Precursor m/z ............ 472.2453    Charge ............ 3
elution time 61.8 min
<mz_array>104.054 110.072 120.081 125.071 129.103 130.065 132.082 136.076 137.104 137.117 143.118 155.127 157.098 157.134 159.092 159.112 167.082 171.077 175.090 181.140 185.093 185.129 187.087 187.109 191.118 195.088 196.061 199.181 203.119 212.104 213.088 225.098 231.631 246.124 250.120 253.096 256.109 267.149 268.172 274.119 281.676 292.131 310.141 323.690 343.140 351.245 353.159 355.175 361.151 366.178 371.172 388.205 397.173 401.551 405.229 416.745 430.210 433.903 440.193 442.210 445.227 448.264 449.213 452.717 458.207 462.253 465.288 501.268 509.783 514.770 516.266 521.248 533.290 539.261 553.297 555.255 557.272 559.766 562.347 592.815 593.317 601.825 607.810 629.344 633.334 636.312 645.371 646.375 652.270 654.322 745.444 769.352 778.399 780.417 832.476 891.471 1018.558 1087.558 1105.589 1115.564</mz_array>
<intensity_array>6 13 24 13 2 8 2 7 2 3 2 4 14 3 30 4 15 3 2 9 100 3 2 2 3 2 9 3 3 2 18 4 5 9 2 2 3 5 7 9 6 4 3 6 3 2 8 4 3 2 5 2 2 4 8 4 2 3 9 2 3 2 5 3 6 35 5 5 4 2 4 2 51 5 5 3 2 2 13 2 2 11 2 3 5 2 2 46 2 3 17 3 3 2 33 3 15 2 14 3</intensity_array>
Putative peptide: DPPSWSVLAGHSR[Label:13C(6)], confident, 99%
Modified residues: a heavy SILAC label on R13 | Elemental formula: C56[13C]6H93N19O19 | Precursor mass error: +3.1 ppm | Share of listed intensity explained: 71% | Bond coverage: 12 of 12 | Taxon: Homo sapiens | Order taken from the database: none
Labelled peaks:
imm. H 110.072
internal LA-CO 157.134
imm. W 159.092
internal SV-CO 159.112
y1 181.140
a2 185.093
internal LA 185.129
internal SV 187.109
internal GH 195.088
y3^2 203.119
b2 213.088
internal HS 225.098
y4^2 231.631
internal SW-CO 246.124
internal SW-H2O 256.109
y5^2 267.149
y2 268.172
internal SW 274.119
b3-H2O 292.131
b3 310.141
y6^2 323.690
internal SWS-H2O 343.140
internal AGHS 353.159
internal SWS 361.151
internal PSW 371.172
y3-NH3 388.205
b4 397.173
y11^3 401.551
y3 405.229
y8^2 416.745
y12^3 433.903
y4-NH3 445.227
internal PSWS 458.207
y4 462.253
y9-NH3^2 501.268
y9^2 509.783
y5-NH3 516.266
y5 533.290
y10^2 553.297
internal PPSWS 555.255
internal PSWSV 557.272
y11-H2O^2 592.815
y11-NH3^2 593.317
y11^2 601.825
y6-NH3 629.344
y6 646.375
b6-H2O 652.270
y7 745.444
b7 769.352
y8 832.476
y9 1018.558
y10 1105.589

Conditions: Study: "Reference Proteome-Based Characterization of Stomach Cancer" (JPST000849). Material from Homo sapiens was analysed. Conditions of this sample: strain: SNU-16; material: cells; health: stomach cancer; fraction: fraction 6. The digesting enzyme was trypsin. Mass spectrometer: Q Exactive. Fragmentation method: HCD.